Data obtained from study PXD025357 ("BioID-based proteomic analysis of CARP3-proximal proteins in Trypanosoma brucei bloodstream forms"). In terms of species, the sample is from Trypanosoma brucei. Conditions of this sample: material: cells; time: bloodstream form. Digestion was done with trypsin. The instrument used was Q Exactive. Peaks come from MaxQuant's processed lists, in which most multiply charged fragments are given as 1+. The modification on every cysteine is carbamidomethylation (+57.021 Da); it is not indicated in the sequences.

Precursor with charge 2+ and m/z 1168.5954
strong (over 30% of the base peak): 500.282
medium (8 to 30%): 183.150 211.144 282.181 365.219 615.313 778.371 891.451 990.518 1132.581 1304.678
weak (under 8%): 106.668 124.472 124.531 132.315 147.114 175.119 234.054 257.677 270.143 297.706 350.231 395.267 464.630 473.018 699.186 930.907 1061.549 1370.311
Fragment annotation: y(1) = 175.119, internal PL-CO = 183.150, internal PL = 211.144, internal PLA = 282.181, y(4) = 500.282, y(5) = 615.313, y(6) = 778.371, y(7) = 891.451, y(8) = 990.518, y(9) = 1061.549, y(10) = 1132.581, y(12) = 1304.678
Putative IDs: {"LFPLATMEETAAAVLYDPVER": "90%"}
PTMs: none; Mass error: -0.3 ppm; Matched intensity: 74%; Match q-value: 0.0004; Protein match: Intraflagellar transport protein 140 (Tb10.61.2260, Q388F5); Position in protein: 258-278; Stretches of unproven order: L1-E9, T10-A11, P18-E20